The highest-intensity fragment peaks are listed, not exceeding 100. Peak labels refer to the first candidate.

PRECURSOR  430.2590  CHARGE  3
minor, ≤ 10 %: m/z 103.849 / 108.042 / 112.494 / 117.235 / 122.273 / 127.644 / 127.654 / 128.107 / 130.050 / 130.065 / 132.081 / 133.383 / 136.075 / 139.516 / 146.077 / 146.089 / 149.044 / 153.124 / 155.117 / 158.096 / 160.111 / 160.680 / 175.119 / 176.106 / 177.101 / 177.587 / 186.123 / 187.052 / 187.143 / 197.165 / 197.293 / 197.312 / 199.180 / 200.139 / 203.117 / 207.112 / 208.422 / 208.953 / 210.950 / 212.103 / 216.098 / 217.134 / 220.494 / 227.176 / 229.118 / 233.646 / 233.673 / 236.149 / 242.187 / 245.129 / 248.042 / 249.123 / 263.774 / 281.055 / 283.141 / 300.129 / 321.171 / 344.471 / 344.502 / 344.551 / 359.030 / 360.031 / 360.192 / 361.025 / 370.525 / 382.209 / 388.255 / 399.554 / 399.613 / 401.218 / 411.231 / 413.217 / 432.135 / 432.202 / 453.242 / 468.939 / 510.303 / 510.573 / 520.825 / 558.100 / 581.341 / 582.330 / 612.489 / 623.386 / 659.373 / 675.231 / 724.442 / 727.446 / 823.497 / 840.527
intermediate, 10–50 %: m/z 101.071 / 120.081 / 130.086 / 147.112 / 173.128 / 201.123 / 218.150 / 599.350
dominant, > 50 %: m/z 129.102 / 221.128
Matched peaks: y1 (147.11), y2 (218.15), y4 (388.26), y6 (599.35), y7 (727.45), y8 (840.53), y10++ (520.83), b2 (249.12), y1-H2O (129.10), y1-NH3 (130.09), y2-H2O (200.14), y2-NH3 (201.12), y6-NH3 (582.33), y8-NH3 (823.50), a2 (221.13), internal-II-CO (199.18), internal-PN (212.10), internal-II (227.18), internal-IK (242.19), internal-PNA (283.14), internal-PNAV (382.21), internal-KPNA (411.23), internal-PNAVA (453.24), immonium F (120.08)
First choice: TFSIIKPNAVAK 99%
Mods: none | Chemical formula: C60H101N15O16 | Calculated monoisotopic mass: 1287.7551 Da | Mass error: +0.1 ppm | Matched intensity: 60% | Bond coverage: 7 of 11 | From protein: Nucleoside diphosphate kinase (ndk, P0A764) | Residues: 6-17 | Precursor neutral mass: 1287.755 Da

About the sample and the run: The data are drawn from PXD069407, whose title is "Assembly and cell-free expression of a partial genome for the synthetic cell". Sample details: material: cell-free expression reaction (PURE system); time: 16 h at 37 °C; extract: tryptic digest. Protease for the digest: trypsin. The instrument in this experiment was Q Exactive.